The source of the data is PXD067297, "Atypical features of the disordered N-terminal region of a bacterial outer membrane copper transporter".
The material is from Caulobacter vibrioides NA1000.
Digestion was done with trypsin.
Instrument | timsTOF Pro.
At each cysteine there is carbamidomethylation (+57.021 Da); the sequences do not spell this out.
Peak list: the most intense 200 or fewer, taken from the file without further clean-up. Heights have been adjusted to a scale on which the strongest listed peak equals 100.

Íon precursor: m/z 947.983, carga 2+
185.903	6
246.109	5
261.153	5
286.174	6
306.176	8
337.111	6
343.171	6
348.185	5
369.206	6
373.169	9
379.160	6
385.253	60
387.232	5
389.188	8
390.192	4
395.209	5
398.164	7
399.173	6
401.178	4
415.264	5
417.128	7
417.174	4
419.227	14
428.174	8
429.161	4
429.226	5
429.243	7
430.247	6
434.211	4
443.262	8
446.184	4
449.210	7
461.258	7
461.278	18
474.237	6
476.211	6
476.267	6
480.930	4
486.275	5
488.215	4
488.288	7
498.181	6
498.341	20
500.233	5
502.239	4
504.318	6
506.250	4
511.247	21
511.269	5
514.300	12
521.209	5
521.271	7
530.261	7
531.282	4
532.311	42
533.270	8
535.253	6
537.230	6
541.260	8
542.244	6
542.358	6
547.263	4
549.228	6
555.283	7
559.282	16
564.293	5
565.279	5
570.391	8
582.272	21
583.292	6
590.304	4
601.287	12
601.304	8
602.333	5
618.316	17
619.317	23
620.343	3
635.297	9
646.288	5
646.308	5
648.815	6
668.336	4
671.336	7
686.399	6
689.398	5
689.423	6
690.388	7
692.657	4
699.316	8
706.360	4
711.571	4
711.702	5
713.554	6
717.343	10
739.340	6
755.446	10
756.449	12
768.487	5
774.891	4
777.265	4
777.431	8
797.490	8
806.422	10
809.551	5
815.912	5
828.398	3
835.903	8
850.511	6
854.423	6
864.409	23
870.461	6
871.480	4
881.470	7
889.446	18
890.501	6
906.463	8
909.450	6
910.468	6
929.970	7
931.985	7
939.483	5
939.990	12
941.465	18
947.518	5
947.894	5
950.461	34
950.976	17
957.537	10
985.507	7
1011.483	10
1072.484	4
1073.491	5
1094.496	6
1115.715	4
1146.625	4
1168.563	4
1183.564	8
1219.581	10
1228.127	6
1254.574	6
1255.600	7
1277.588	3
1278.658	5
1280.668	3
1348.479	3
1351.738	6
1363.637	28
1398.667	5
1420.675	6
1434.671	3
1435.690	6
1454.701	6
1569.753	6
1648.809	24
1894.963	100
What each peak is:
mz,ion
286.174,internal-TLA
348.185,b3
379.160,internal-SGFS
385.253,y3
443.262,b4-18
461.278,b4
498.341,y4
504.318,a5
514.300,b5-18
532.311,b5
601.304,y11-18^2
755.446,y7
815.912,y16-18^2
870.461,y8
910.468,b9
939.483,precursor-17^2
985.507,y9
1219.581,y11
1363.637,y13
1434.671,y14
1648.809,y16
Putative peptide: FVTLASGFSDDADALPIR, probability 99%
Modified residues: none | Elemental formula: C85H131N21O28 | Explained intensity: 22% | Bonds covered: 10 of 17 | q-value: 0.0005 | Protein: Pirin-like protein CC_1473 (CC_1473, P58113) | Position in protein: 143-160 | Taxon: Caulobacter vibrioides | Precursor neutral mass: 1893.951 Da | Residues the ladder does not order: F1-V2, S6-G7, F8-S9, A12-A14, P16-R18